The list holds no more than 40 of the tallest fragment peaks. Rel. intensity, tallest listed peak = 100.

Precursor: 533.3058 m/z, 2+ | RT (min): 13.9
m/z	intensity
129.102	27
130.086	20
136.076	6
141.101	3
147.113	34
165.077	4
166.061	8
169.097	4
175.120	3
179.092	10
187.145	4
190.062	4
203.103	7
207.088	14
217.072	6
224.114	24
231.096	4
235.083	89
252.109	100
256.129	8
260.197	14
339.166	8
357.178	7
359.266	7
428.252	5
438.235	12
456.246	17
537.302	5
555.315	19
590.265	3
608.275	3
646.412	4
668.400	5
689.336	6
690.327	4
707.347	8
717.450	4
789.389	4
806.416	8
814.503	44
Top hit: NHPASTVVIK (firm, 99%)
Mods: none
Formula: C47H80N14O14
Mass error: -0.7 ppm
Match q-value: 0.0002
Neutral mass: 1064.597 Da
Annotated peaks:
y1+ 147.11
y2+ 260.20
y3+ 359.27
y6+ 646.41
y7+ 717.45
y8+ 814.50
b2+ 252.11
b6+ 608.28
b7+ 707.35
b8+ 806.42
y1-H2O+ 129.10
y1-NH3+ 130.09
b2-NH3+ 235.08
b6-H2O+ 590.27
b7-H2O+ 689.34
b7-NH3+ 690.33
b8-NH3+ 789.39
a2+ 224.11
int. PA-CO 141.10
int. PA 169.10
int. PAS 256.13
int. PAST 357.18
int. PASTV 456.25
int. PASTVV 555.32

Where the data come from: Enzyme used for proteolysis: trypsin. Spectra from Q Exactive HF, fragmentation method HCD.